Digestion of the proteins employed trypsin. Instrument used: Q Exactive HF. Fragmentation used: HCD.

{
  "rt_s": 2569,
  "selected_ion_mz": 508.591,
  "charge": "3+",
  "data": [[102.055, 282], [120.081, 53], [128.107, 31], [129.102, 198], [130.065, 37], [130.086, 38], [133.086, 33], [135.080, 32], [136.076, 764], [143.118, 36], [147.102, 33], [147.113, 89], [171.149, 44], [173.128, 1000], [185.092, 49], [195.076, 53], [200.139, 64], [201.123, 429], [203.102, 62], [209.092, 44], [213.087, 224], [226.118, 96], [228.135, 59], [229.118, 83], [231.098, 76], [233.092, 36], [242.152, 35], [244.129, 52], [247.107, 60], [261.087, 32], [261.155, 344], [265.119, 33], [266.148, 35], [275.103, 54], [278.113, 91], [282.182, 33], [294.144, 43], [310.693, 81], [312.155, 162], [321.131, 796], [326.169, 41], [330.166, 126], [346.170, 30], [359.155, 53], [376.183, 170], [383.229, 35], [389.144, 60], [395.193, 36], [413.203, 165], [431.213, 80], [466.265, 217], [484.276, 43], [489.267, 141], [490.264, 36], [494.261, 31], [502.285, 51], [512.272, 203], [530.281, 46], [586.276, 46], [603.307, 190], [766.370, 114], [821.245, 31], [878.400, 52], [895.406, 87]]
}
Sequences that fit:
* SIETVVEYNLDNK (confidence 99%)
Formula: C66H106N16O25
Backbone bonds with an ion: 11 of 12
Neutral mass: 1522.751 Da
Peptide ends: one end was not made by the enzyme
Labelled peaks:
- 173.128: a2
- 136.076: imm Y
- 201.123: b2
- 261.155: y2
- 102.055: imm E
- 213.087: internal ET-H2O
- 512.272: b5-H2O
- 129.102: y1-H2O
- 603.307: y5
- 376.183: y3
- 413.203: b4-H2O
- 312.155: b3-H2O
- 489.267: y4
- 330.166: b3
- 766.370: y6
- 278.113: internal YN
- 147.113: y1
- 895.406: y7
- 229.118: internal VE
- 431.213: b4
- 231.098: internal ET
- 200.139: internal NL-CO
- 203.102: internal ET-CO
- 228.135: internal NL
- 359.155: y3-NH3
- 244.129: y2-NH3
- 502.285: a5
- 586.276: y5-NH3
- 530.281: b5
- 130.086: y1-NH3